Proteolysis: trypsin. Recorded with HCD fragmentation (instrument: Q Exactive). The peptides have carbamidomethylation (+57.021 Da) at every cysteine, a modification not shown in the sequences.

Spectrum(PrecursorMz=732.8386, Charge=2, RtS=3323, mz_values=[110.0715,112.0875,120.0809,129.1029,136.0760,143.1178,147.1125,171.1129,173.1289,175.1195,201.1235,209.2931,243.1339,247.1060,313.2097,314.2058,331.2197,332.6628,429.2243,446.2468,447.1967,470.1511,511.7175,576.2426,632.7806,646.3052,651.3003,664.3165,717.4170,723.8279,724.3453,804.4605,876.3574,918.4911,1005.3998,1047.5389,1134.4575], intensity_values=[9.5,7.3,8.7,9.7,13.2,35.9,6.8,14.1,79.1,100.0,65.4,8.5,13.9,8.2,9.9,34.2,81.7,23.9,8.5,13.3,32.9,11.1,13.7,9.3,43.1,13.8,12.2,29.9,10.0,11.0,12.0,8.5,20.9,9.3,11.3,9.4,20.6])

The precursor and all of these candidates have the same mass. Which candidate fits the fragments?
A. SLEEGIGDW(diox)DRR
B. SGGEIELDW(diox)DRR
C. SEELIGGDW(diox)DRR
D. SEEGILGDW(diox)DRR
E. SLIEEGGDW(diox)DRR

The peptide is SLIEEGGDW(diox)DRR (E). Ion matches (b and y): 7 for A, 5 for B, 6 for C, 5 for D and 11 for E.

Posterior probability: 90%
What each peak is:
ion	m/z
y1 +R	175.1195
y2 +R	331.2197
y3 +D	446.2468
y4 +W(diox)	664.3165
y7++ +GGD	447.1967
y8++ +E	511.7175
y9++ +E	576.2426
y10++ +I	632.7806
b2 +SL	201.1235
b3 +I	314.2058
b10	1134.4575
y2-H2O	313.2097
y3-NH3	429.2243
y4-H2O	646.3052
y7-NH3	876.3574
y8-NH3	1005.3998
a2	173.1289
precursor-H2O++	723.8279
int(IE)	243.1339
Imm-R-NH3	112.0875